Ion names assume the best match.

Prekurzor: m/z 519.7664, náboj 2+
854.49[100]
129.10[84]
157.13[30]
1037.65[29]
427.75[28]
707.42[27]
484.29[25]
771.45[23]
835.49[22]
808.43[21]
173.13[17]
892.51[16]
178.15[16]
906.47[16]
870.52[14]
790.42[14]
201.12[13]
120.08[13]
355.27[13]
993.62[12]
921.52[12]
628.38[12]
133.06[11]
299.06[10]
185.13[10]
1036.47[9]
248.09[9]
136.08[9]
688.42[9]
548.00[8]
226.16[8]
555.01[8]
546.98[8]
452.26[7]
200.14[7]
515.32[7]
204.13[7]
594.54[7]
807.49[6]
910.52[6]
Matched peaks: 133.06 y1 +N, 248.09 y2 +D, 355.27 b3 +KLI, 628.38 b5 +SW, 906.47 b7 +YD, 136.08 imm. Y
Suggested sequence: KLISWYDN
Confidence: 0.90
Modifications: none
Elemental formula: C49H71N11O14
Calculated mass: 1037.5182 Da
Mass error: +0.0 ppm
Intensity explained: 10%
Likely interfering peptide: ALFSRIFGK (2+, m/z 519.81): 185.13 b2, 204.13 y2, 688.42 b6, 707.42 y6, 835.49 b7, 854.49 y7, 892.51 b8

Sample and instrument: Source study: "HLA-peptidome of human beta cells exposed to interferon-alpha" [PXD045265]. The sample under study is from Homo sapiens. Experimental condition: strain: ECN90 beta-cell line; material: pancreatic beta cells; treatment: interferon-alpha; fraction: odd HPLC fractions pool. The peptides were analyzed without enzymatic digestion. Data acquired on Q Exactive HF.